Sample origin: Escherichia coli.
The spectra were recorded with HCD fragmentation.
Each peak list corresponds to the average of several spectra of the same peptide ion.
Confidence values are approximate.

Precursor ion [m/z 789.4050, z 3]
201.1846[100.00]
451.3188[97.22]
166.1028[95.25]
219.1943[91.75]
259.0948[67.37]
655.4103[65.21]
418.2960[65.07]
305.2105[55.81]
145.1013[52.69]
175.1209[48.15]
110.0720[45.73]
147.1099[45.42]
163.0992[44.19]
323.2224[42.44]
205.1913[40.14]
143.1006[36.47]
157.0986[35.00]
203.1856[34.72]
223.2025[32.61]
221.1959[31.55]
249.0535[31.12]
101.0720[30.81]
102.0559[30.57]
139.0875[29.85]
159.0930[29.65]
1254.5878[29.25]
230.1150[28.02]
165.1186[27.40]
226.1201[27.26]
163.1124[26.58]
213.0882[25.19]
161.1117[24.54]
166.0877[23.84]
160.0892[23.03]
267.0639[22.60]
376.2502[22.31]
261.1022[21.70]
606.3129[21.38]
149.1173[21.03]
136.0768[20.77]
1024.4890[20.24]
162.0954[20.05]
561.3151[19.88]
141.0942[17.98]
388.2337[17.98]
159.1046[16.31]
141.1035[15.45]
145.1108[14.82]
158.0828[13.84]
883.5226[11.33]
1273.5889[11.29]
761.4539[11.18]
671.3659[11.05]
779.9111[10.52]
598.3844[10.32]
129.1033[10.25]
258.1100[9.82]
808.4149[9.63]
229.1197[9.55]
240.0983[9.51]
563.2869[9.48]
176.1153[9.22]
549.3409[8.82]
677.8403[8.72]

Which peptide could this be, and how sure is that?
[iTRAQ8plex]-IMSGN[Deamidated]SETETQEVGFK[iTRAQ8plex]
Probability correct: 99%

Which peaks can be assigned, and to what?
101.0720 immonium Q | 102.0559 immonium E | 305.2105 intact tag | 418.2960 b1 | 451.3188 y1 | 549.3409 b2 | 598.3844 y2 | 655.4103 y3 | 779.9111 y11++ | 808.4149 b5 | 883.5226 y5 | 1024.4890 b7 | 1254.5878 b9

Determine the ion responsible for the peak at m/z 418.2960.
m/z 418.2960 is due to b1, that is, the first residue (I), charge 1+.

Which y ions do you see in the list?
y1, y2, y3, y5 and y11.

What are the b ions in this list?
b1, b2, b5, b7 and b9.